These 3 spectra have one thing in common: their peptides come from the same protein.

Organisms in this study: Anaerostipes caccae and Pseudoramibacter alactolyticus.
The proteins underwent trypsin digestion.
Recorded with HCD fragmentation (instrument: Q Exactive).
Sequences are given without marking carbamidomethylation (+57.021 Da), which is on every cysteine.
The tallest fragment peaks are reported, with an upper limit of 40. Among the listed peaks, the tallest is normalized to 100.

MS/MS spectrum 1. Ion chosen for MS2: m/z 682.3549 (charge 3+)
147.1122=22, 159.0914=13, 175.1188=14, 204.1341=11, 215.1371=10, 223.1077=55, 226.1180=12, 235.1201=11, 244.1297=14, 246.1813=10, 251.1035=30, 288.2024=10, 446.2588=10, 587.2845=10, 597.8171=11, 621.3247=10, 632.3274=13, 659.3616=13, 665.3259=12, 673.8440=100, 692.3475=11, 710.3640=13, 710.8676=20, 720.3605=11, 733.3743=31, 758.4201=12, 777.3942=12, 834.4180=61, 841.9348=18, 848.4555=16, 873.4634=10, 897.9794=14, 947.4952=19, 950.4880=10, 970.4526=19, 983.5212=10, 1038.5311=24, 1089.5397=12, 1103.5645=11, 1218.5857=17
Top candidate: SYLKEYADKLTTADEAVK, confident, 99%
Assigned peaks: [(834.4180, "y8"), (223.1077, "a2"), (733.3743, "y7"), (251.1035, "b2"), (147.1122, "y1"), (970.4526, "b8"), (947.4952, "y9"), (244.1297, "int. DK"), (897.9794, "y16^2"), (632.3274, "y6"), (777.3942, "y14^2"), (597.8171, "b10-17^2"), (215.1371, "int. LT"), (446.2588, "y4"), (246.1813, "y2"), (621.3247, "b5")]

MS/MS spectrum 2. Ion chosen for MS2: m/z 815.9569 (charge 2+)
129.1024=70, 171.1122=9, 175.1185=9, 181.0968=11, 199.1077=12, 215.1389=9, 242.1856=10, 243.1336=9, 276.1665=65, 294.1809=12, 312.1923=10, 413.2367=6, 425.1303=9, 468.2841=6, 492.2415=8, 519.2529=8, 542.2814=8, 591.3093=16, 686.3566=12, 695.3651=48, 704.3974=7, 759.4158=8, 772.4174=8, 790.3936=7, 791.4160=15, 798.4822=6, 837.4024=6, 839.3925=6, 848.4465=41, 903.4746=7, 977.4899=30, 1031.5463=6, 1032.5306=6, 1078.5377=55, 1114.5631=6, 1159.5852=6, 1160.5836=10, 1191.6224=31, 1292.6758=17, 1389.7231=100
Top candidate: IKPTLTEGSIVTDTR, confident, 99%
Assigned peaks: [(1389.7231, "y13"), (276.1665, "y2"), (1078.5377, "y10"), (695.3651, "y13^2"), (848.4465, "y8"), (1191.6224, "y11"), (977.4899, "y9"), (1292.6758, "y12"), (591.3093, "y5"), (199.1077, "int. PT"), (686.3566, "y13-18^2"), (294.1809, "int. PTL-18"), (181.0968, "int. PT-18"), (312.1923, "int. PTL"), (242.1856, "b2"), (171.1122, "int. PT-28"), (215.1389, "int. TL"), (175.1185, "y1"), (492.2415, "y4"), (759.4158, "y14^2"), (542.2814, "int. PTLTE"), (704.3974, "y6"), (413.2367, "int. PTLT")]

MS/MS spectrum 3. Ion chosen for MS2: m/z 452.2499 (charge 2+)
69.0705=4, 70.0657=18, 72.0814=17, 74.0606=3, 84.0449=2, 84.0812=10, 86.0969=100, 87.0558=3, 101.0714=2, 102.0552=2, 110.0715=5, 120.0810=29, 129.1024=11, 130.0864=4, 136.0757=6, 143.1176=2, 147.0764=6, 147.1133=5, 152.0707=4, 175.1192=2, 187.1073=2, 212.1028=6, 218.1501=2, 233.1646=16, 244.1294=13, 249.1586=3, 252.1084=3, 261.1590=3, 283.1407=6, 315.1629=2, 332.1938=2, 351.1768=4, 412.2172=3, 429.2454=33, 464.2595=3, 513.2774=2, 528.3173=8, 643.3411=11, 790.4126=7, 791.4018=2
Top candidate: IFDVPNAK, confident, 99%
Assigned peaks: [(86.0969, "imm L/I"), (429.2454, "y4"), (120.0810, "imm F"), (70.0657, "imm P"), (72.0814, "imm V"), (233.1646, "a2"), (129.1024, "y1-18"), (643.3411, "y6"), (84.0812, "imm K-17"), (528.3173, "y5"), (790.4126, "y7"), (283.1407, "int. PNA"), (212.1028, "int. PN"), (147.1133, "y1"), (130.0864, "y1-17"), (412.2172, "y4-17"), (87.0558, "imm N"), (261.1590, "b2"), (218.1501, "y2"), (332.1938, "y3"), (315.1629, "y3-17")]

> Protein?
Butyryl-CoA:acetate CoA-transferase (HMP0721_2252, E6MJR7, Pseudoramibacter alactolyticus).

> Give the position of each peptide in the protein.
SYLKEYADKLTTADEAVK (2-19), IFDVPNAK (66-73), IKPTLTEGSIVTDTR (377-391).

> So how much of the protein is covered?
Covered residues: 41/446 (9%).